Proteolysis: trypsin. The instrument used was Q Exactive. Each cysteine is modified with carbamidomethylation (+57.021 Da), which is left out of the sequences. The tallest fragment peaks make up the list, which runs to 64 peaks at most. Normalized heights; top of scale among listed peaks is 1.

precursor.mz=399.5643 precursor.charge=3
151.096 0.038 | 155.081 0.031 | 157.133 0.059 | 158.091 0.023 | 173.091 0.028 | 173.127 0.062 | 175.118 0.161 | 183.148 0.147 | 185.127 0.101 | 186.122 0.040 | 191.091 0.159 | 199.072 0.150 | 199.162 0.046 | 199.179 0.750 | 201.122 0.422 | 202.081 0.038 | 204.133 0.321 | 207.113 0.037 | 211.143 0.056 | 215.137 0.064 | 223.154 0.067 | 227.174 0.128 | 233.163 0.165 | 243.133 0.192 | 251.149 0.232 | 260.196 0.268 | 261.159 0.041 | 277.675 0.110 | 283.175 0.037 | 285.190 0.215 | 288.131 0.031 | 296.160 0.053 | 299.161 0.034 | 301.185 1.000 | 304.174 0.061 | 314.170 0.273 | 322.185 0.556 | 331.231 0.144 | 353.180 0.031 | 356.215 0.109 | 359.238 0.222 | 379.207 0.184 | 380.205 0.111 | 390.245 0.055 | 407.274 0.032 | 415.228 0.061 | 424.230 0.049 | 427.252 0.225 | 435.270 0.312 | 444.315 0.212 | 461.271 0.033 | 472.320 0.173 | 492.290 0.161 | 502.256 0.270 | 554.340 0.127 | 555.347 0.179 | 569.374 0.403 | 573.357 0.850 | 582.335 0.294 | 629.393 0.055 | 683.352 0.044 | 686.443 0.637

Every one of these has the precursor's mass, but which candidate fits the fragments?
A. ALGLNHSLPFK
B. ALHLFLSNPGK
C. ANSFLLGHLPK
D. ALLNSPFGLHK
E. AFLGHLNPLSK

Best fit: B

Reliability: 0.99
What each peak is:
- y3++, 151.10
- a2, 157.13
- b2, 185.13
- y2-H2O, 186.12
- y2, 204.13
- y3-H2O, 283.18
- y3, 301.19
- b3-H2O, 304.17
- b3, 322.19
- a4, 407.27
- y4, 415.23
- b4, 435.27
- internal-LFLS, 461.27
- y5, 502.26
- a5, 554.34
- b5, 582.34